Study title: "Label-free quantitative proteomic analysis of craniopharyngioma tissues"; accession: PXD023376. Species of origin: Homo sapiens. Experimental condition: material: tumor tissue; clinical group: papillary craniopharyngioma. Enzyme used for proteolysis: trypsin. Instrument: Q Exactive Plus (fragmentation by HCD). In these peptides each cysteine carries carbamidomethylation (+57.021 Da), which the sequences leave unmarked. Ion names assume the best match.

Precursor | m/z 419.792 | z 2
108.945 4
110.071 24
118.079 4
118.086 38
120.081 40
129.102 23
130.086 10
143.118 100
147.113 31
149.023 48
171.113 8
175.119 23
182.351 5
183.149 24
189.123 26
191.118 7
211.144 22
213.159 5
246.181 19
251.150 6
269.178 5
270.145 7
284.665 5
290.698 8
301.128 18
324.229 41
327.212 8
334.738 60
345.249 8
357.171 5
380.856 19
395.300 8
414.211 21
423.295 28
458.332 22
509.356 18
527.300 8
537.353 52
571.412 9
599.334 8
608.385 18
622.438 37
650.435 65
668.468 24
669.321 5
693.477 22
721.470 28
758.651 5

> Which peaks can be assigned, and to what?
143.118 [a_2], 334.738 [y_6 2+], 324.229 [IPL internal], 147.113 [y_1], 423.295 [PLLV internal], 668.468 [y_6], 129.102 [y_1-H2O], 458.332 [y_4], 246.181 [y_2], 130.086 [y_1-NH3], 571.412 [y_5], 345.249 [y_3], 171.113 [b_2]

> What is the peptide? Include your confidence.
GIPLLVVK - secure

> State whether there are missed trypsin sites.
Zero missed sites.

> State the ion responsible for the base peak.
m/z 143.118 is identified as a_2, representing the first 2 residues (GI), charge 1+, minus CO.

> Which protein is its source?
Endoplasmic reticulum aminopeptidase 2 (ERAP2, Q6P179), residues 546 to 553.